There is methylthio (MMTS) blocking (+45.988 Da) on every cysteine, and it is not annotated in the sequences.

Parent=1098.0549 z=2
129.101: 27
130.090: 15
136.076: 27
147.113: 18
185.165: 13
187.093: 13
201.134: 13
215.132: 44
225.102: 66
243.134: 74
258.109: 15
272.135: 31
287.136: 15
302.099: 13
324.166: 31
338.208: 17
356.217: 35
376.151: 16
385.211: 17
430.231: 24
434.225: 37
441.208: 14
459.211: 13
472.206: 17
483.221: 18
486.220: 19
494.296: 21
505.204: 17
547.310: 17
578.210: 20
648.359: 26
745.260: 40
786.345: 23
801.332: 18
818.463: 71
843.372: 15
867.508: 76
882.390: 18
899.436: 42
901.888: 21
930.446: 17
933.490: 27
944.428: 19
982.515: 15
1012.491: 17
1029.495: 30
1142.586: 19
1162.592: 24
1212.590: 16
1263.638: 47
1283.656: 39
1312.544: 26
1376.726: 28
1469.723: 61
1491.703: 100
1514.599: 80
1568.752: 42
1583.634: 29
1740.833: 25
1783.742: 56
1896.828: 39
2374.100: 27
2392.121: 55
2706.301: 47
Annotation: 147.113 = y1 | 494.296 = y4 | 867.508 = y7 | 982.515 = y8 | 1283.656 = y11 | 1469.723 = y13 | 1740.833 = y16 | 243.134 = b2 | 356.217 = b3 | 129.101 = y1-H2O | 338.208 = b3-H2O | 376.151 = int(DPY) | 385.211 = int(LVGD) | 136.076 = Imm-Y
Matches:
1) EILVGDVGESVDDPYLTFVK [90%]
Explained intensity: 24%
Bonds covered: 9 of 19
Order taken from the database: E1-I2, G5-V7, G8-E9, S10-D12, P14-L16, T17-V19

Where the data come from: Sample organism: Acipenser baerii. The protease here was trypsin. Which instrument? Orbitrap Exploris 480.